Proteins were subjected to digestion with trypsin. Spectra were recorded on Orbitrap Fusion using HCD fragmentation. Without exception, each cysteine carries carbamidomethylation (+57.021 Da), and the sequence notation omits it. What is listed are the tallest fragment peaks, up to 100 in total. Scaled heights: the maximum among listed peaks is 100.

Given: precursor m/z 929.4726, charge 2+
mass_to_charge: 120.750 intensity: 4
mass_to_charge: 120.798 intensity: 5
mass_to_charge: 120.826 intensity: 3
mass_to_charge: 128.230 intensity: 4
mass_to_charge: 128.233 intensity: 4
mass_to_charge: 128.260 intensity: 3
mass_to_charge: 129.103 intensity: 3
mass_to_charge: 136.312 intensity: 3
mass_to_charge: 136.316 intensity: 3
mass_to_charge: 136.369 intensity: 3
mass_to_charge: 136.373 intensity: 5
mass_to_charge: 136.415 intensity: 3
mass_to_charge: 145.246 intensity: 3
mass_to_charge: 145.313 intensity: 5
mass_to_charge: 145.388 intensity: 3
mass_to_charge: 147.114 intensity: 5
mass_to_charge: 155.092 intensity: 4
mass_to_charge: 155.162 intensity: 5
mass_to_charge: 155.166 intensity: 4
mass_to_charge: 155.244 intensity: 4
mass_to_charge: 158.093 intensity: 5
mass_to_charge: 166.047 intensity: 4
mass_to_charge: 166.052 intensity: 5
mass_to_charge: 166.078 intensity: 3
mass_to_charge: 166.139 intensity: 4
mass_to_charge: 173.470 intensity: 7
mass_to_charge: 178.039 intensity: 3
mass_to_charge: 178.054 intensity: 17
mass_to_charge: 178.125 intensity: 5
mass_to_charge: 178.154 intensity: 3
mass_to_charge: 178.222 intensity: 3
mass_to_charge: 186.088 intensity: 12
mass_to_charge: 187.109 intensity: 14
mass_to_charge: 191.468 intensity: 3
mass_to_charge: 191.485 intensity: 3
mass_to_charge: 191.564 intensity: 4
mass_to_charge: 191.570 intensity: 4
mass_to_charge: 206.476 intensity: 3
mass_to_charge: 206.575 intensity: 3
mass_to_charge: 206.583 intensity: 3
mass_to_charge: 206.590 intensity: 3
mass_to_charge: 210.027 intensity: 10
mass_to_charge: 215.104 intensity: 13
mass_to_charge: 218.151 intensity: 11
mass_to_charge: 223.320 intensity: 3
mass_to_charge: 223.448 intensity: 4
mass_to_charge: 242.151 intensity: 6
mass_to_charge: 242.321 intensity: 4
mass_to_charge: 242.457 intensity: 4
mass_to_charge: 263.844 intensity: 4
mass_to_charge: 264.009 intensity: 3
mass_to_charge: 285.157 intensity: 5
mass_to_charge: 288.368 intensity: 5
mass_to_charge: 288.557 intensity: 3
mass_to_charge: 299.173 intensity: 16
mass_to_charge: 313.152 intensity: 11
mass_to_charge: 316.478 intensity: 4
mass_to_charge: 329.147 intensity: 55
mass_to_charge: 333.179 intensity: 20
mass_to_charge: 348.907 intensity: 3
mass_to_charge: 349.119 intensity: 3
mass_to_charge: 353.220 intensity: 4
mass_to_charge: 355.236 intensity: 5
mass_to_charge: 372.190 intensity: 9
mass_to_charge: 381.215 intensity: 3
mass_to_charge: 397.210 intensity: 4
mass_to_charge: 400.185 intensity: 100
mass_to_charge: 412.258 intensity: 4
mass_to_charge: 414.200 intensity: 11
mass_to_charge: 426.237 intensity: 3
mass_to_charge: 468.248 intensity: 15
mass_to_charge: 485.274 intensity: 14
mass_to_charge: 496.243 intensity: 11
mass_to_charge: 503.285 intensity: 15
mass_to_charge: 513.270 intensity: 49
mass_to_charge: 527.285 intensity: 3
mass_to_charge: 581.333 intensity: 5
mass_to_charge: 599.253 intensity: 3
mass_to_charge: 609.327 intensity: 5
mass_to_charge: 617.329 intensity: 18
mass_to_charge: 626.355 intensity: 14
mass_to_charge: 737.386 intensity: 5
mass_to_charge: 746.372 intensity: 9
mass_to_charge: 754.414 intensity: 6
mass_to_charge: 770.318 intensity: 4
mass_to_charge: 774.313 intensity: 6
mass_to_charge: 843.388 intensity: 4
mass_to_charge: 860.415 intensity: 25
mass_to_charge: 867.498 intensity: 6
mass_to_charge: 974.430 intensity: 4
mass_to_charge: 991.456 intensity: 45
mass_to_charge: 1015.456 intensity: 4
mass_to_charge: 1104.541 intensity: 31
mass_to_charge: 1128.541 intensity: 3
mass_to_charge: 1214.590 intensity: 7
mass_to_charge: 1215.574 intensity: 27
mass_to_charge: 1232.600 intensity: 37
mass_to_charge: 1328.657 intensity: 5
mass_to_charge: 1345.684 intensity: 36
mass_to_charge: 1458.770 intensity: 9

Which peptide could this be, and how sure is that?
DVNALIQIMNENGIDAK
ID confidence: 0.99
Alternatives: -

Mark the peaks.
147.114 y1, 218.151 y2, 333.179 y3, 503.285 y5, 617.329 y6, 746.372 y7, 860.415 y8, 991.456 y9, 1104.541 y10, 1232.600 y11, 1345.684 y12, 1458.770 y13, 215.104 b2, 329.147 b3, 400.185 b4, 513.270 b5, 626.355 b6, 754.414 b7, 867.498 b8, 129.103 y1-H2O, 485.274 y5-H2O, 843.388 y8-NH3, 974.430 y9-NH3, 1214.590 y11-H2O, 1215.574 y11-NH3, 1328.657 y12-NH3, 496.243 b5-NH3, 609.327 b6-NH3, 737.386 b7-NH3, 187.109 a2, 372.190 a4, 158.093 internal NA-CO, 186.088 internal NA, 242.151 internal IQ, 285.157 internal VNA, 299.173 internal NAL, 355.236 internal LIQ, 412.258 internal NALI, 414.200 internal ENGI

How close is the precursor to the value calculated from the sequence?
+0.2 ppm, based on a calculated m/z of 929.4724.